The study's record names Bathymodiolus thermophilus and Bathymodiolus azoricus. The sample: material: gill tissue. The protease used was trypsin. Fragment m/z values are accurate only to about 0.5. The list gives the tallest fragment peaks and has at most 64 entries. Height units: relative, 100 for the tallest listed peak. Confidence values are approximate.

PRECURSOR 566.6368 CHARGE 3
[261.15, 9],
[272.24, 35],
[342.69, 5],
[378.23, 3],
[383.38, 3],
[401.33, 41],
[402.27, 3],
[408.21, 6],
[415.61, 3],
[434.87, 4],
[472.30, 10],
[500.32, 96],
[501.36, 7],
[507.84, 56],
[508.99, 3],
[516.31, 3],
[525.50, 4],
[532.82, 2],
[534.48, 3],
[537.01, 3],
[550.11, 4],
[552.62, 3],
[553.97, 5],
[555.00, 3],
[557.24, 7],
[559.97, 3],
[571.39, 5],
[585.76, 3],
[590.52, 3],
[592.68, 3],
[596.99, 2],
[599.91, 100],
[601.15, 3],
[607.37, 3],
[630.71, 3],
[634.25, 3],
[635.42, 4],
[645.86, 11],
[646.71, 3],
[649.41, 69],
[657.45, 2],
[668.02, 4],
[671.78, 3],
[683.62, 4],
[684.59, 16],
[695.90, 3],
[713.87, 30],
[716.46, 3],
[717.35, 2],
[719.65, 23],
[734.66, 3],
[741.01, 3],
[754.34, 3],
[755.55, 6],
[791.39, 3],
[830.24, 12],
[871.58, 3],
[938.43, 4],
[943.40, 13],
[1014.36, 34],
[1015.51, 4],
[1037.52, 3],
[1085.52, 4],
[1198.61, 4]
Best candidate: MEFPEPVIALAVEPR, probability 0.99
Molecular formula: C78H124N18O22S; Error: +1.6 ppm; Matched intensity: 83%; Cleavages seen: 10 of 14; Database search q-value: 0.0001; Neutral mass: 1696.889 Da
Peak assignments:
  599.91 b(11)++
  500.32 y(4)
  649.41 b(12)++
  507.84 b(9)++
  401.33 y(3)
  272.24 y(2)
  1014.36 b(9)
  713.87 b(13)++
  719.65 y(13)++
  684.59 y(6)
  943.40 b(8)
  830.24 b(7)
  645.86 y(12)++
  472.30 b(8)++
  261.15 b(2)
  501.36 y(4) M+1
  755.55 y(7)
  408.21 b(3)
  571.39 y(5)
  434.87 y(8)++
  1198.61 b(11)
  1015.51 b(9) M+1
  402.27 y(3) M+1
  378.23 y(7)++
  634.25 b(5)